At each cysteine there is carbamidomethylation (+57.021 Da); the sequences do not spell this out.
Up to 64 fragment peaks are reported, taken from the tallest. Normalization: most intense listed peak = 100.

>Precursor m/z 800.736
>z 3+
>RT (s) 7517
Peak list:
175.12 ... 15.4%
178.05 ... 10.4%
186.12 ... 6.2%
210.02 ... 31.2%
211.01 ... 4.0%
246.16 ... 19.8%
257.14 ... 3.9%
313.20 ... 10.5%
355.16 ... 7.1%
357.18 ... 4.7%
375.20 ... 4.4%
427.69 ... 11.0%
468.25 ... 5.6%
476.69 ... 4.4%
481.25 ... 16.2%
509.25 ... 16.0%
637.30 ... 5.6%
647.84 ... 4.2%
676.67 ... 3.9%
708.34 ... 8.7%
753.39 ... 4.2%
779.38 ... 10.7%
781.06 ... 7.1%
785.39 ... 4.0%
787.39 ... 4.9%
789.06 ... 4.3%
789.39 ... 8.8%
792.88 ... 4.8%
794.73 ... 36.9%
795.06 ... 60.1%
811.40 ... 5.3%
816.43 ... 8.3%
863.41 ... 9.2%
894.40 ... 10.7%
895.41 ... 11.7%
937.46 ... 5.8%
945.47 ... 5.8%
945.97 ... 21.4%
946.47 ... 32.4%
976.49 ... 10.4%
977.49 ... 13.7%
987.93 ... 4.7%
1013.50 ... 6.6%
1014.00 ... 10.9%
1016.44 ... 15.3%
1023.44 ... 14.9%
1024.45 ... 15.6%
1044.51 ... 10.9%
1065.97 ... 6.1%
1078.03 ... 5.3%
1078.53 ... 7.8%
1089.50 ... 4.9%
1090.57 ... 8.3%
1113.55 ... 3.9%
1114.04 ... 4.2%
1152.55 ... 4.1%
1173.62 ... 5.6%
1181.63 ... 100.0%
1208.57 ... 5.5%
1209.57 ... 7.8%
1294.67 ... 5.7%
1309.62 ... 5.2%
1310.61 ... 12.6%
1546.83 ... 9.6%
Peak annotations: none made
Candidates: no reliable match
Measured neutral mass: 2399.186 Da

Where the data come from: Species listed for the study: Homo sapiens and Mus musculus. The sample was digested using trypsin. Instrument = Q Exactive.